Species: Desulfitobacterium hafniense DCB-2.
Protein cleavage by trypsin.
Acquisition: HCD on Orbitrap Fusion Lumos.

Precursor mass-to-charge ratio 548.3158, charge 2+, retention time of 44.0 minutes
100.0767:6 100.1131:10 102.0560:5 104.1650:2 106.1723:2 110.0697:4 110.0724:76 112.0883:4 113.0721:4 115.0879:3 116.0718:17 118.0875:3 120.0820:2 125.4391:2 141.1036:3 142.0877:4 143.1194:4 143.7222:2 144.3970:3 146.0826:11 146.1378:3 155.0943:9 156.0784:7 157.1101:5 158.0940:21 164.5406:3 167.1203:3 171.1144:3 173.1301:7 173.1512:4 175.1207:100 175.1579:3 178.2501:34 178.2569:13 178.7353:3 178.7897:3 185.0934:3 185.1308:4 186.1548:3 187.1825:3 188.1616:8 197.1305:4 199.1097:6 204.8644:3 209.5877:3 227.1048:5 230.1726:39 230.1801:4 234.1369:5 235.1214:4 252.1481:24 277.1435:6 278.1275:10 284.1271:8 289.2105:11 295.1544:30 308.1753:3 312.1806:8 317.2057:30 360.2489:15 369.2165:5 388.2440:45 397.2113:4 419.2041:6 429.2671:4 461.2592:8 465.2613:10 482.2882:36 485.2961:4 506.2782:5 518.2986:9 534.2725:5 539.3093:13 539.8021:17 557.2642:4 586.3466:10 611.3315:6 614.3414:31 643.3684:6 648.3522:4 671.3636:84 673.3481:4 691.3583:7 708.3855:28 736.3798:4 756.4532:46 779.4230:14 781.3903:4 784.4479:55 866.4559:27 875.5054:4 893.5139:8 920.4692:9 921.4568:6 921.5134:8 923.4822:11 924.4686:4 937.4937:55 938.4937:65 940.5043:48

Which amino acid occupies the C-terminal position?
Arginine, i.e. R.

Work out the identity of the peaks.
mz,ion
102.0560,imm. E
110.0724,imm. H
112.0883,imm. R-NH3
143.1194,int. GI-CO
157.1101,y1-H2O+
158.0940,y1-NH3+
171.1144,int. GI
175.1207,y1+
199.1097,int. PE-CO
227.1048,int. PE
230.1726,tag ion
284.1271,int. PEG
289.2105,a1+
295.1544,y2-NH3+
308.1753,int. GIH
312.1806,y2+
317.2057,b1+
360.2489,a2+
388.2440,b2+
397.2113,int. PEGI
461.2592,b7++
465.2613,y4-NH3+
482.2882,y4+
485.2961,b3+
534.2725,int. PEGIH
539.3093,precursor-H2O++
539.8021,precursor-NH3++
586.3466,a4+
611.3315,y5+
614.3414,b4+
643.3684,a5+
671.3636,b5+
691.3583,y6-NH3+
708.3855,y6+
756.4532,a6+
779.4230,y7+
784.4479,b6+
893.5139,a7+
921.5134,b7+

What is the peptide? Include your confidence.
[TMT6plex]-SAPEGIHR - 99%

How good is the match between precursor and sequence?
The error is +12.3 ppm relative to the theoretical m/z of 548.3090.

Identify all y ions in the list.
y1, y2, y4, y5, y6 and y7.

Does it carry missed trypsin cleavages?
No site was missed.